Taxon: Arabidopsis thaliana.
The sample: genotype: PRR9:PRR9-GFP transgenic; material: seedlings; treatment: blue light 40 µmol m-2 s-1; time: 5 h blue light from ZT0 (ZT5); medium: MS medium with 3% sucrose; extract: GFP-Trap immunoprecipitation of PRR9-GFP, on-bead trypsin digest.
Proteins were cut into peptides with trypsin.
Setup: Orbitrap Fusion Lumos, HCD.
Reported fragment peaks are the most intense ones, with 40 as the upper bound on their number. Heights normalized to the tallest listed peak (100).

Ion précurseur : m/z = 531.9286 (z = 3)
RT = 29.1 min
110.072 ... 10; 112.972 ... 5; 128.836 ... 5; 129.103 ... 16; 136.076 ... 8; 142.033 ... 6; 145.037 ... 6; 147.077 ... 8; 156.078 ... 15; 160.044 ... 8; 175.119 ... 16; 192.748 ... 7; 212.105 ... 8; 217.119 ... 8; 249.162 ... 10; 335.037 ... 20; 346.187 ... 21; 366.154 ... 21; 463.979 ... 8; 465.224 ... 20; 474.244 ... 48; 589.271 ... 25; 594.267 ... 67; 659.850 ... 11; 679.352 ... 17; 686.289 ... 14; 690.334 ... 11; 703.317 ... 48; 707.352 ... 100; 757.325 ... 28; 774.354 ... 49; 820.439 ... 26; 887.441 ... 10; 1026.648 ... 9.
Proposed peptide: (+57.02)-NGHVEIIANDQGNR
Match confidence: low, 50%
Could also be: NGH(+57.02)VEIIANDQGNR (very low, 20%)
Peak identities for the leading candidate:
immonium H	110.07
y1	175.12
y3	346.19
b3	366.15
b4	465.22
y4	474.24
y5	589.27
b5	594.27
y6-17	686.29
b6-17	690.33
y6	703.32
b6	707.35
y7-17	757.33
y7	774.35
b7	820.44
y8	887.44